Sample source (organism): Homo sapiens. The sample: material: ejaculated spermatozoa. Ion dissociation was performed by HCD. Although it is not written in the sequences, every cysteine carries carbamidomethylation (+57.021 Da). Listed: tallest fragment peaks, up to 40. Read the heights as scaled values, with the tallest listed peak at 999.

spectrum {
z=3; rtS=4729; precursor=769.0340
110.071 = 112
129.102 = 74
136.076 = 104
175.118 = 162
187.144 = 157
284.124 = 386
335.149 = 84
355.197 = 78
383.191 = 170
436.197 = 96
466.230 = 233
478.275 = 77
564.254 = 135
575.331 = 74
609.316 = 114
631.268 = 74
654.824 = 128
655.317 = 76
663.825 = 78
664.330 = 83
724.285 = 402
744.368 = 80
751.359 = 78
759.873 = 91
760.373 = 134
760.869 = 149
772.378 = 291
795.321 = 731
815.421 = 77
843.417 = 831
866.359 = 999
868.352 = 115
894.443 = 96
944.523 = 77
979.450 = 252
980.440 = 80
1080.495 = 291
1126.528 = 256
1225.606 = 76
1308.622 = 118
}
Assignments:
175.12,y1
335.15,y2
436.20,y3
564.25,y4
724.29,y5
795.32,y6
866.36,y7
979.45,y8
1080.50,y9
478.28,b5
609.32,b6
772.38,b7
843.42,b8
1126.53,b11
1225.61,b12
663.83,b13 2+
654.82,b13-H2O 2+
815.42,a8
284.12,PGE internal
383.19,PGEV internal
110.07,H immonium
136.08,Y immonium
664.33,b13 2+ iso1
Ranked matches:
  VLHGAMYAPGEVTIAACQTCR (confident, 99%)
Modified residues: only the fixed ones; Calculated monoisotopic mass: 2304.0813 Da; Precursor mass error: -0.5 ppm; Share of listed intensity explained: 77%; Bonds covered: 14 of 20; Protein match: Mucin-6 (MUC6, Q6W4X9); Taxon: Homo sapiens; Observed mass: 2304.080 Da; Residues the ladder does not order: V1-A5, P9-E11